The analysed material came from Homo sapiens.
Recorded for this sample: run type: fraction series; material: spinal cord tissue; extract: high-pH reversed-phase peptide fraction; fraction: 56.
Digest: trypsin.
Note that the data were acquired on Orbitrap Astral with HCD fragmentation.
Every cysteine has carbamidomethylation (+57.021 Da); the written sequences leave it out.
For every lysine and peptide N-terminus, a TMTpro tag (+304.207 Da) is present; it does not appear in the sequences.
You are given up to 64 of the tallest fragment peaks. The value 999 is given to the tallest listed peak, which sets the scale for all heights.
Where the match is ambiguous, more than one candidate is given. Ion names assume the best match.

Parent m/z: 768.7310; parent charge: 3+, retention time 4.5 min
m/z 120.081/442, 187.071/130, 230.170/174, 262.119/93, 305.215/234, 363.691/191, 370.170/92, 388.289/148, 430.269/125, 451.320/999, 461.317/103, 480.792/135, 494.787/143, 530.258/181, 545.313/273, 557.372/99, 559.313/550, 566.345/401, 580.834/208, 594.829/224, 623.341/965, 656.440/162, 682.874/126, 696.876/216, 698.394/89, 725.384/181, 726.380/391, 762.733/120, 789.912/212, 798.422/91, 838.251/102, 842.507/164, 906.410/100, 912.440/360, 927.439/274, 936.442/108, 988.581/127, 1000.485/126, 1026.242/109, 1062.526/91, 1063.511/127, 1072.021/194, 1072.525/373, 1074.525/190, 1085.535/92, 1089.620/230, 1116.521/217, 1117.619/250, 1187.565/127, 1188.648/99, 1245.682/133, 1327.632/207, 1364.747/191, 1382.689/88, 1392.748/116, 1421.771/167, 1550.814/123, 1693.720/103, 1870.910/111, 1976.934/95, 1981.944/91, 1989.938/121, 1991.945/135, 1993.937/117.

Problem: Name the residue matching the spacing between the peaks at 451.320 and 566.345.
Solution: The peaks are 115.025 apart, matching aspartate (D) with residue mass 115.027.

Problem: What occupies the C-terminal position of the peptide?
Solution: Lysine, i.e. K.

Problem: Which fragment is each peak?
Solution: {"120.081": "immonium F", "187.071": "int(GE)", "262.119": "int(GFG)", "305.215": "tag ion", "363.691": "y3^2", "430.269": "b5^2", "451.320": "y1", "461.317": "b1", "494.787": "b6^2", "530.258": "y6^2", "557.372": "b2-NH3", "559.313": "b7^2", "566.345": "y2", "594.829": "b8^2", "623.341": "b9^2", "656.440": "b3-NH3", "696.876": "b10^2", "725.384": "b11^2", "726.380": "y3", "762.733": "prec-H2O^3", "789.912": "b12^2", "842.507": "b5-NH3", "912.440": "y5", "927.439": "b14^2", "988.581": "b6", "1089.620": "a7", "1116.521": "y7", "1117.619": "b7", "1187.565": "y8", "1188.648": "b8", "1245.682": "b9", "1364.747": "a10", "1392.748": "b10"}

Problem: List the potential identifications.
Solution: {"RLVGEEEAGFGECDK": 0.99}

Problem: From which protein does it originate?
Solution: Endonuclease domain-containing 1 protein (ENDOD1, O94919), residues 22 to 36.

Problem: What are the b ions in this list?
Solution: b1, b5, b6, b7, b8, b9, b10, b11, b12 and b14.